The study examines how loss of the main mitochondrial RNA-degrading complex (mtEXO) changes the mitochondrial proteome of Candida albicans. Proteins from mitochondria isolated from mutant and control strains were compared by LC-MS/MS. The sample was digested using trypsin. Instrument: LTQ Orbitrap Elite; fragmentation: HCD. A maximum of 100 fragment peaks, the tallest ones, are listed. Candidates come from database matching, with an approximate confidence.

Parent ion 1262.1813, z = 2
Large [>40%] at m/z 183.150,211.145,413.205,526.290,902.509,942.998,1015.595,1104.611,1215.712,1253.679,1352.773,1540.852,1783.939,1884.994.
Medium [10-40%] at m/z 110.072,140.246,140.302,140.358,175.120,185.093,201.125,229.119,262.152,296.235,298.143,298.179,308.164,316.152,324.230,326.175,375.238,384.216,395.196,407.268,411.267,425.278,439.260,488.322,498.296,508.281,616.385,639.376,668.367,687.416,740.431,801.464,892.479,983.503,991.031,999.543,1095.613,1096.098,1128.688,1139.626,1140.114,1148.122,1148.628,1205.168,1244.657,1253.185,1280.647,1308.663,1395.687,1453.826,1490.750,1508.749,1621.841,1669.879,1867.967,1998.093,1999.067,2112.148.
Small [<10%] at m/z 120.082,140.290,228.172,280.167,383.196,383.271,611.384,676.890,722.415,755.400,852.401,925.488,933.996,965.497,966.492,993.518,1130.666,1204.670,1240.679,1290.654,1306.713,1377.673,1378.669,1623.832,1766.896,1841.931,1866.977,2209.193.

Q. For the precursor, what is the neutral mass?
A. Mass (neutral) 2522.348 Da, computed as (m/z − 1.00728) × 2.

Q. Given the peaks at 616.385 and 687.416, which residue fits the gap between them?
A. Peak-to-peak difference 71.031; matches alanine (A), residue mass 71.037.

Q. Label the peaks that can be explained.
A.
mz,ion
175.120,y1
262.152,y2
375.238,y3
488.322,y4
616.385,y5
687.416,y6
801.464,y7
902.509,y8
1015.595,y9
1128.688,y10
1215.712,y11
1352.773,y12
676.890,y12(2+)
1453.826,y13
1540.852,y14
1669.879,y15
1783.939,y16
892.479,y16(2+)
1884.994,y17
942.998,y17(2+)
1998.093,y18
999.543,y18(2+)
1104.611,y20(2+)
1148.122,y21(2+)
1204.670,y22(2+)
229.119,b2
316.152,b3
413.205,b4
526.290,b5
639.376,b6
740.431,b7
983.503,b9
1308.663,b12
1395.687,b13
1621.841,b15
1766.896,y16-NH3
1866.977,y17-H2O
1867.967,y17-NH3
933.996,y17-H2O(2+)
991.031,y18-NH3(2+)
1095.613,y20-H2O(2+)
1096.098,y20-NH3(2+)
298.143,b3-H2O
395.196,b4-H2O
508.281,b5-H2O
722.415,b7-H2O
965.497,b9-H2O
966.492,b9-NH3
1290.654,b12-H2O
1377.673,b13-H2O
1378.669,b13-NH3
1490.750,b14-H2O
201.125,a2
498.296,a5
611.384,a6
1280.647,a12
1253.185,prec-H2O(2+)
1253.679,prec-NH3(2+)
183.150,internal-PL-CO
185.093,internal-SP
211.145,internal-PL
280.167,internal-LSP-H2O
298.179,internal-LSP
324.230,internal-PLI
425.278,internal-PLIT
668.367,internal-PLITNE
110.072,imm H
1148.628,y21(2+) M+1
1205.168,y22(2+) M+1

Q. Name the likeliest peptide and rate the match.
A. {"DLSPLITNESTHSILTNAQLLSR": 0.99}

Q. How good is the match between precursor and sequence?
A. Using the theoretical m/z of 1262.1743, one obtains an error of +5.6 ppm.

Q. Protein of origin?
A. MICOS complex subunit MIC60 (MIC60, Q5A044), residues 438 to 460.

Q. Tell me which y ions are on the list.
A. y1, y2, y3, y4, y5, y6, y7, y8, y9, y10, y11, y12, y13, y14, y15, y16, y17, y18, y20, y21 and y22.

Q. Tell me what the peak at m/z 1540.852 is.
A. m/z 1540.852 corresponds to y14, i.e. the last 14 residues (STHSILTNAQLLSR), charge 1+.